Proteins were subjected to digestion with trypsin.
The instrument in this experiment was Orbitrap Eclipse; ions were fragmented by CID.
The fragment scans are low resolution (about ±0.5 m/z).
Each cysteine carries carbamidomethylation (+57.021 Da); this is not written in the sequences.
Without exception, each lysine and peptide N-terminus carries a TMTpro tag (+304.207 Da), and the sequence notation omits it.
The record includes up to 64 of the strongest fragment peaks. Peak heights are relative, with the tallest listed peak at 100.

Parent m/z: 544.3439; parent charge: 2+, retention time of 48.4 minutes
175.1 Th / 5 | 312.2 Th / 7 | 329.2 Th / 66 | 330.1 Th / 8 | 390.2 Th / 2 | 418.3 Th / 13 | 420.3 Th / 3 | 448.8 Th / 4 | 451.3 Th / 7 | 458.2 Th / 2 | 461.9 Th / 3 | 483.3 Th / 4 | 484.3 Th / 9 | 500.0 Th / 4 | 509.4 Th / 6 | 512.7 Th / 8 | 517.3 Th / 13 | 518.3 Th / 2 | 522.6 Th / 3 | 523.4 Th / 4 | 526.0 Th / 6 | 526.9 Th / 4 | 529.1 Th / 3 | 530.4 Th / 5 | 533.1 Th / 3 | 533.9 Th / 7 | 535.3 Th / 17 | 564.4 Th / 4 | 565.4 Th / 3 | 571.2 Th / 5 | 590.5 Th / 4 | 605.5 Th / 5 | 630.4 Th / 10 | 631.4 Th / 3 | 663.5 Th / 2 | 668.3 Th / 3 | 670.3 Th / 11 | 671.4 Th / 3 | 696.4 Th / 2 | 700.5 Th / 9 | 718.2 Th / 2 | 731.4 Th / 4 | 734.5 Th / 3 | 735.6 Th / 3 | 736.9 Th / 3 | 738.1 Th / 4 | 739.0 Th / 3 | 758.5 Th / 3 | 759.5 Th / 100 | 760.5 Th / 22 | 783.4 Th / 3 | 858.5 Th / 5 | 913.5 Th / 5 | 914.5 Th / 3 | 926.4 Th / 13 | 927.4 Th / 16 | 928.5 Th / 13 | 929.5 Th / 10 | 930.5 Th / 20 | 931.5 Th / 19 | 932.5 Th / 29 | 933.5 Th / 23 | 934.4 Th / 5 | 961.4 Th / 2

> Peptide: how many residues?
Residue count: 7.

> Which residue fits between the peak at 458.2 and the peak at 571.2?
The two peaks differ by 113.0; this matches leucine or isoleucine (L/I), residue mass 113.1.

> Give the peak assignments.
175.1,y1
329.2,y3
458.2,y4
571.2,y5
670.3,y6
418.3,b1
517.3,b2
630.4,b3
759.5,b4
913.5,b6
312.2,y3-NH3
390.2,a1
731.4,a4
535.3,parent-H2O++
518.3,b2 isotope
631.4,b3 isotope
671.4,y6 isotope
760.5,b4 isotope
914.5,b6 isotope

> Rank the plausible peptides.
1. LVLEPGR - confident, 99%

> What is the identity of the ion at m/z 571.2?
The identity of the m/z 571.2 peak is y5: the last 5 residues (LEPGR), charge 1+.

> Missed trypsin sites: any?
Count: 0.

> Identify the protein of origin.
Serine/threonine-protein kinase TBK1 (TBK1, Q9UHD2), residues 359 to 365.